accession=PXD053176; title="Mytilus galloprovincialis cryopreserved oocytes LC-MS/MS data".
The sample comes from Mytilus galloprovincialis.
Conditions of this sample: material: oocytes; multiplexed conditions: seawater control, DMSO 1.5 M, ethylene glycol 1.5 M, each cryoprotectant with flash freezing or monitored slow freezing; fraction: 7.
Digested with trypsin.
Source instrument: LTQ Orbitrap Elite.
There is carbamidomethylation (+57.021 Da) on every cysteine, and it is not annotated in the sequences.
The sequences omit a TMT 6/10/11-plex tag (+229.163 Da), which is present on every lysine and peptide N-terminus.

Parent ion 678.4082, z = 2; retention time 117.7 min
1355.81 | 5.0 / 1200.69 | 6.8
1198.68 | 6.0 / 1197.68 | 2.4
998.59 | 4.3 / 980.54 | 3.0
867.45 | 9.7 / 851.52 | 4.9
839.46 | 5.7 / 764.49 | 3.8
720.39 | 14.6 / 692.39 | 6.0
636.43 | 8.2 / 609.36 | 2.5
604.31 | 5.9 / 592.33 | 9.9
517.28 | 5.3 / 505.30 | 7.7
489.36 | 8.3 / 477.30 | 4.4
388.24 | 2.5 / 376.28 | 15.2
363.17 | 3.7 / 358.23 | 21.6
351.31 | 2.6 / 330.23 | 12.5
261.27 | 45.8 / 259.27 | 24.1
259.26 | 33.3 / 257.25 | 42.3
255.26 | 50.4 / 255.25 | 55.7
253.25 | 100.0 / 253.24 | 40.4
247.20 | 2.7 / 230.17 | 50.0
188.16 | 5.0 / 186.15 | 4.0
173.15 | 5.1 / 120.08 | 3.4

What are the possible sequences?
QFSQFIK - 0.99

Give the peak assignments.
120.08	imm. F
230.17	cleaved tag
330.23	a1
358.23	b1
363.17	internal FSQ
376.28	y1
477.30	a2
489.36	y2
505.30	b2
592.33	b3
636.43	y3
692.39	a4
720.39	b4
764.49	y4
839.46	a5
851.52	y5
867.45	b5
980.54	b6
998.59	y6
1355.81	p

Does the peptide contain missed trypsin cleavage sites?
No missed sites.

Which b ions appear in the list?
b1, b2, b3, b4, b5 and b6.